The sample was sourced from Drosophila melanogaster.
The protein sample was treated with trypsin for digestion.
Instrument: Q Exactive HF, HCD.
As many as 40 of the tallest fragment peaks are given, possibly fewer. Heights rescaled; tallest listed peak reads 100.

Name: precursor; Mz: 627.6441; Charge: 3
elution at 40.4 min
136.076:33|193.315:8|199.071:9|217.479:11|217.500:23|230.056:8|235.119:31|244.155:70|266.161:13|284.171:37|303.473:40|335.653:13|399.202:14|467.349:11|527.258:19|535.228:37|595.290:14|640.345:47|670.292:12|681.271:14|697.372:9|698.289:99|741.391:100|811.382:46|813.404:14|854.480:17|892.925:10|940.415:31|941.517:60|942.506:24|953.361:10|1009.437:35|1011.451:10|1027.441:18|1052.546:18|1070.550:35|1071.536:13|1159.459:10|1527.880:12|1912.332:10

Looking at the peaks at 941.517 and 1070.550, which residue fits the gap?
They sit 129.033 apart, and that matches glutamate (E) (residue mass 129.043).

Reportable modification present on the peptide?
Modifications to report: none.

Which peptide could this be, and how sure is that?
1) PHGNEYLESLTLQDHK, probability 0.99

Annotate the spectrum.
136.076: immonium Y, 235.119: b2, 266.161: y2-H2O, 284.171: y2, 399.202: y3, 527.258: y4, 535.228: b5, 595.290: y15³⁺, 640.345: y5, 670.292: a6, 681.271: b6-NH3, 698.289: b6, 741.391: y6, 811.382: b7, 854.480: y7, 940.415: b8, 941.517: y8, 1009.437: b9-H2O, 1027.441: b9, 1052.546: y9-H2O, 1070.550: y9